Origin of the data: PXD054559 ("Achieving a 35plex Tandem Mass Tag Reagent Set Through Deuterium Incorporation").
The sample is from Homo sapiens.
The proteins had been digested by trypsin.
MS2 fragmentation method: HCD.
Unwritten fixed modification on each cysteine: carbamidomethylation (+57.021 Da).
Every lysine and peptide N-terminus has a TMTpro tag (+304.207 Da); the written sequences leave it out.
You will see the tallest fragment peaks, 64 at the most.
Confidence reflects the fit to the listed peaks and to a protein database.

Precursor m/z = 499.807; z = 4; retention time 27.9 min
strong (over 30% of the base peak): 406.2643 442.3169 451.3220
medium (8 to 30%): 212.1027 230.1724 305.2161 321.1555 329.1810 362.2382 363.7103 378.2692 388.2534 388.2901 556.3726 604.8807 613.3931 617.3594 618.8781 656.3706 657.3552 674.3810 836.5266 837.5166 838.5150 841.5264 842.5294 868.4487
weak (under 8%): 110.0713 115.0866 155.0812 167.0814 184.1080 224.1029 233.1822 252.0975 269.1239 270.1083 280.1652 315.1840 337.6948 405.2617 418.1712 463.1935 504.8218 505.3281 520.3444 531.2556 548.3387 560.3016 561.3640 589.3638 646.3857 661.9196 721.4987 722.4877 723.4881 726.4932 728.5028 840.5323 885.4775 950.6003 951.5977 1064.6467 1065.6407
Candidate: TPNGPNIDKK (0.99)
Theoretical neutral mass: 1995.1935 Da
Explained intensity: 59%
Backbone bonds with an ion: 7 of 9
Residues whose order the peaks leave open: P2-N3, I7-D8
Fragment matches: 155.0812 (internal GP) | 184.1080 (internal PN-CO) | 212.1027 (internal PN) | 269.1239 (internal PNG) | 305.2161 (intact tag) | 378.2692 (a(1)) | 406.2643 (b(1)) | 442.3169 (y(2)++) | 451.3220 (y(1)) | 520.3444 (internal DK-CO) | 548.3387 (internal DK) | 556.3726 (y(4)++) | 589.3638 (a(3)) | 604.8807 (y(5)-NH3++) | 613.3931 (y(5)++) | 617.3594 (b(3)) | 646.3857 (a(4)) | 656.3706 (b(4)-H2O) | 657.3552 (b(4)-NH3) | 661.9196 (y(6)++) | 674.3810 (b(4)) | 868.4487 (b(6)-NH3) | 885.4775 (b(6))